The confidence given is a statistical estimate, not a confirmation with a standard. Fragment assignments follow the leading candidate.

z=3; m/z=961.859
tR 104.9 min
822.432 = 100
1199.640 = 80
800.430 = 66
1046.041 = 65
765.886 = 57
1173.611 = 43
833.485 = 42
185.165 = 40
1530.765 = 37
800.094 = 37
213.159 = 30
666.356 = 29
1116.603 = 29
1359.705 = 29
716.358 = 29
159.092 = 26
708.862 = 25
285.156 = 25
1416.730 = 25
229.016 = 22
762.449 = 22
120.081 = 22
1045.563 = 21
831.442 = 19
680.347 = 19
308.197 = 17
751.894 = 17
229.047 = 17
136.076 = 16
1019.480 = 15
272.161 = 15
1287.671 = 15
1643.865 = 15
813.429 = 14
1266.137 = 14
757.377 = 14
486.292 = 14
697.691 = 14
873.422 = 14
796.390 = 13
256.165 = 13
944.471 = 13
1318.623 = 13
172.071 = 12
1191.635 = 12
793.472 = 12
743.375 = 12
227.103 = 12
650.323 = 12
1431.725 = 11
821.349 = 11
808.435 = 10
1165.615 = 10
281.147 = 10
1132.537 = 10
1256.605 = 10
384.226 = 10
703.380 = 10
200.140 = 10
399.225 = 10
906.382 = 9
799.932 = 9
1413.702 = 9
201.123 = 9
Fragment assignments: 1046.041 is y19^2; 1199.640 is y22^2 +PPL; 201.123 is b2 +SL; 272.161 is b3 +A; 486.292 is b5 +LT; 793.472 is b8 +PPL; 136.076 is Y immonium
Assignment: SLALTPPLPPLPEASIYNTDHLALSPR
Est. probability: 60%
Alternatives: none of these [40%]
Measured neutral mass: 2882.555 Da

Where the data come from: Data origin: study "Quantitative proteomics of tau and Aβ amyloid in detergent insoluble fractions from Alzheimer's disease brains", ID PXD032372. In terms of species, the sample is from Homo sapiens. Experimental condition: material: frontal cortex; clinical group: Alzheimer's disease. The enzyme used for digestion was trypsin. Note that the data were acquired on Orbitrap Eclipse with HCD fragmentation.